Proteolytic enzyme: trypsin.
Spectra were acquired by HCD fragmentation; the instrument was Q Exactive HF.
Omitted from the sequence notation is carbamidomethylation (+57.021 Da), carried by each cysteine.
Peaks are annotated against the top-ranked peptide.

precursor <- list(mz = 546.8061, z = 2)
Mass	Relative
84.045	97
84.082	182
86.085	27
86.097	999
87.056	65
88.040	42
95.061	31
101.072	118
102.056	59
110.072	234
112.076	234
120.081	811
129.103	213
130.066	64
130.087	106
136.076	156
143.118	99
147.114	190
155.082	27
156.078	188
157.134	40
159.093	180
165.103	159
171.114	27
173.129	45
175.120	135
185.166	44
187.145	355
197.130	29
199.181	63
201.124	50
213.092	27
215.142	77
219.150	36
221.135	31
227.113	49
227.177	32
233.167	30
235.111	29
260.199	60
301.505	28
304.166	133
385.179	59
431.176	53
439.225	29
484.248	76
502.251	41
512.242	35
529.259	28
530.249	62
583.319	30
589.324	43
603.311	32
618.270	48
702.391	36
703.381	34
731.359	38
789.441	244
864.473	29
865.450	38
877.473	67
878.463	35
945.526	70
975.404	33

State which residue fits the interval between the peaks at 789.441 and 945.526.
Peak-to-peak difference 156.085; matches lysine (K) with formylation, residue mass 156.090.

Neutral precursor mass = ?
Computed: 1091.598 Da. Method: (m/z − 1.00728) × 2.

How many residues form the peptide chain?
It has 9 residues.

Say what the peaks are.
  84.082 Imm-K-NH3
  86.097 Imm-L/I
  88.040 Imm-D
  120.081 Imm-F
  129.103 y1-H2O
  130.087 y1-NH3
  147.114 y1
  260.199 y2
  304.166 b2
  431.176 int SLDD
  589.324 y5
  789.441 y7
  945.526 y8

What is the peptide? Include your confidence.
1. FK(fo)SLDDVIK (90%)

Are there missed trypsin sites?
No.

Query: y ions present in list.
y1, y2, y5, y7 and y8.

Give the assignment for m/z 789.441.
The peak at m/z 789.441 is y7: the last 7 residues (SLDDVIK), charge 1+.